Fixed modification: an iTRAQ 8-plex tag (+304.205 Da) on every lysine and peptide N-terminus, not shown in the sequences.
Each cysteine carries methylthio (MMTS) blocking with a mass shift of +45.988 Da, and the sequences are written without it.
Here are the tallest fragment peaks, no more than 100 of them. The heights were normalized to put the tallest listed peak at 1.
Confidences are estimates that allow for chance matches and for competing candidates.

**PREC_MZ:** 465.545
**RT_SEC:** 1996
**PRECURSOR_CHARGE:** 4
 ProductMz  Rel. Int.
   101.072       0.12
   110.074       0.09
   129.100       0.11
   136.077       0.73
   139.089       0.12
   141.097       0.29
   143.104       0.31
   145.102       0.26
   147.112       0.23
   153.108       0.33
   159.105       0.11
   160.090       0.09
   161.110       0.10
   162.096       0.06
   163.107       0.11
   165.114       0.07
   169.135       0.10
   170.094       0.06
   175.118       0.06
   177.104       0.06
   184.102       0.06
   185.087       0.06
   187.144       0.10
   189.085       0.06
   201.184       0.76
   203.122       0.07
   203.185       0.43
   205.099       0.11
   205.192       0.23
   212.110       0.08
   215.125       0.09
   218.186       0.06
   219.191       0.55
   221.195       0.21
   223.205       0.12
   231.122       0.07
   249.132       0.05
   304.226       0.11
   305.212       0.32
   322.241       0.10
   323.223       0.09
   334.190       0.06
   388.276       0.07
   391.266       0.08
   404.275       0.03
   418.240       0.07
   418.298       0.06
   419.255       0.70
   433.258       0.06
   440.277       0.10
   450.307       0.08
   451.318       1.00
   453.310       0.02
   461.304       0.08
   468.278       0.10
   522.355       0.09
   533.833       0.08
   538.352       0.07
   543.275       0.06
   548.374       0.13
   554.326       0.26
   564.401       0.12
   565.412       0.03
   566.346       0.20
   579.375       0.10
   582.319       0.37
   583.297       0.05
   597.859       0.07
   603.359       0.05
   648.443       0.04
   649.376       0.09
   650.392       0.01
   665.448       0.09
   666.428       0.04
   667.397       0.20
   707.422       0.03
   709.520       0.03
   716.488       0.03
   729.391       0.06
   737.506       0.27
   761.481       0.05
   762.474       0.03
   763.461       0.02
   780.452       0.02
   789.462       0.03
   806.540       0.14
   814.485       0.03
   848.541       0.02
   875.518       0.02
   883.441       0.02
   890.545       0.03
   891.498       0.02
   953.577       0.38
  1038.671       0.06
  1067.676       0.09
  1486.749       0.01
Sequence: KSEIQTLK (0.98)
Monoisotopic mass: 1858.1656 Da
Intensity explained: 19%
Source protein: E3 ubiquitin/ISG15 ligase TRIM25 (TRIM25, Q14258)
Residues: 285-292
Taxon: Homo sapiens
Measured neutral mass: 1858.151 Da
Order not shown by the fragments: S2-E3
Peak labels:
305.212,tag ion
451.318,y1
533.833,b4(2+)
564.401,y2
597.859,b5(2+)
665.448,y3
709.520,a1
737.506,b1
806.540,b2-H2O
953.577,b3

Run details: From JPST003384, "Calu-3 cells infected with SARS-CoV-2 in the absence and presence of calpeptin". Sample organism: Homo sapiens. The sample: strain: Calu-3; material: cells. The protease used was trypsin. The data come from TripleTOF 5600.